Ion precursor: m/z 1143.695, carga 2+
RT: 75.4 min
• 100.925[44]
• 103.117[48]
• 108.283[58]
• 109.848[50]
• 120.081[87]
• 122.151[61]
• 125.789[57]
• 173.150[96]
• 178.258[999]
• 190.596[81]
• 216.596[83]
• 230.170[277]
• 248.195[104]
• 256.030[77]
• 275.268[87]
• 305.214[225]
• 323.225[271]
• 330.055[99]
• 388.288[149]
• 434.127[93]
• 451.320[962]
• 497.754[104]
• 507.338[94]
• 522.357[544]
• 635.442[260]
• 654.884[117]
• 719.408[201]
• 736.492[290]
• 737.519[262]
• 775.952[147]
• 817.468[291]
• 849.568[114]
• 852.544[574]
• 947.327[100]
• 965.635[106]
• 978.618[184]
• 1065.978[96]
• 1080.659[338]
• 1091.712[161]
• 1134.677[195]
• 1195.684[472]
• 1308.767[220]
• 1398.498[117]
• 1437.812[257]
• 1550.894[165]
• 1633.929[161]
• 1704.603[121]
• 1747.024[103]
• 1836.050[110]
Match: [+304.2071]-K[+304.2071]DIDDLELTLAK[+304.2071] (0.99)
Bond coverage: 11 of 11
Precursor neutral mass: 2285.375 Da
Order not shown by the fragments: none
Labelled peaks: 305.214 -> whole tag | 451.320 -> y1 | 522.357 -> y2 | 635.442 -> y3 | 654.884 -> b6^2 | 719.408 -> b7^2 | 736.492 -> y4 | 737.519 -> b1 | 775.952 -> b8^2 | 817.468 -> b9-18^2 | 849.568 -> y5 | 852.544 -> b2 | 965.635 -> b3 | 978.618 -> y6 | 1080.659 -> b4 | 1091.712 -> y7 | 1134.677 -> parent-18^2 | 1195.684 -> b5 | 1308.767 -> b6 | 1437.812 -> b7 | 1550.894 -> b8 | 1633.929 -> b9-18 | 1747.024 -> b10-18 | 1836.050 -> b11

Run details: The sample was taken from Mus musculus. Digestion protease: trypsin. Instrument used: Orbitrap Fusion Lumos. Fragmentation used: HCD.